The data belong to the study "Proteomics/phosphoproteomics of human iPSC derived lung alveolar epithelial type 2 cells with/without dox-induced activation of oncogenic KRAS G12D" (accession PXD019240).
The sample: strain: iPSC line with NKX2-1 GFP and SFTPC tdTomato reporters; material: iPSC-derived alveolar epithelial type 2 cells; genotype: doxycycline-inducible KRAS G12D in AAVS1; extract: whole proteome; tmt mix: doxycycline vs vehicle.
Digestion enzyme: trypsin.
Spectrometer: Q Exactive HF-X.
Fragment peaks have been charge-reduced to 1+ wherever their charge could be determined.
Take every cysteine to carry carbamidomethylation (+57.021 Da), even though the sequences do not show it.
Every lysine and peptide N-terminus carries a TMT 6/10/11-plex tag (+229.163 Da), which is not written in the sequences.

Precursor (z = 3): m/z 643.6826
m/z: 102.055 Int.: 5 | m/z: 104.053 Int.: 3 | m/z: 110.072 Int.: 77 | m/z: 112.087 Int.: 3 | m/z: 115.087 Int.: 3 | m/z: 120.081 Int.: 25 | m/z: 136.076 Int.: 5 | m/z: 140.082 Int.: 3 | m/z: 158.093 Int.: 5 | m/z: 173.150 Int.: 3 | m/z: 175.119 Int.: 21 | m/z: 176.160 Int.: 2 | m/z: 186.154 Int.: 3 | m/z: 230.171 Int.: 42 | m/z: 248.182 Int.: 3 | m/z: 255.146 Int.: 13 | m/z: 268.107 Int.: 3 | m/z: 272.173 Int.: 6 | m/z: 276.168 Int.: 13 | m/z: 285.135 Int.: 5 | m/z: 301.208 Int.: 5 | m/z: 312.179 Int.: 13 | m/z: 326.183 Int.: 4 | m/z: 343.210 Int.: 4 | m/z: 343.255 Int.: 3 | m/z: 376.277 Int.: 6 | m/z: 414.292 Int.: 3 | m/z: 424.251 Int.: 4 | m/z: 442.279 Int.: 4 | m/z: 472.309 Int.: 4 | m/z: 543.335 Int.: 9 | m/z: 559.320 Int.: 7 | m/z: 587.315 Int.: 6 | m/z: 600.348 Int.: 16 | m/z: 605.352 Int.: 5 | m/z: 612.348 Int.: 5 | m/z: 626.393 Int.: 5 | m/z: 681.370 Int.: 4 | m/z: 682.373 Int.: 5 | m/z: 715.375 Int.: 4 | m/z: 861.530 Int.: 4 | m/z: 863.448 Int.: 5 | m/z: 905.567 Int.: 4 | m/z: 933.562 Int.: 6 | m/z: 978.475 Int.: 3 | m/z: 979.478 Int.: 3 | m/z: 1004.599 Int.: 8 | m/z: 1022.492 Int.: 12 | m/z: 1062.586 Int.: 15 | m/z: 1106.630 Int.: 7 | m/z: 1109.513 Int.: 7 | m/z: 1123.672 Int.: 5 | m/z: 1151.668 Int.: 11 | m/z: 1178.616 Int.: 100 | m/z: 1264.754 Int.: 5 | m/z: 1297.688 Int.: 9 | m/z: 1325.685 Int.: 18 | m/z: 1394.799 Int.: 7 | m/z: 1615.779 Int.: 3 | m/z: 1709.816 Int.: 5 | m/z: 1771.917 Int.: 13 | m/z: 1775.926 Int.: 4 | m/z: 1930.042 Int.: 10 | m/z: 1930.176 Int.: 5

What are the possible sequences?
MKSQAFIEMETR
Confidence: 99%

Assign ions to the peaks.
* 230.171 = cleaved tag
* 120.081 = F immonium
* 175.119 = y1
* 276.168 = y2
* 1151.668 = b6
* 1004.599 = b5
* 933.562 = b4
* 158.093 = y1-NH3
* 1123.672 = a6
* 1264.754 = b7
* 102.055 = E immonium
* 905.567 = a4
* 104.053 = M immonium
* 112.087 = R-NH3 immonium
* 978.475 = y8-H2O

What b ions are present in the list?
b4, b5, b6 and b7.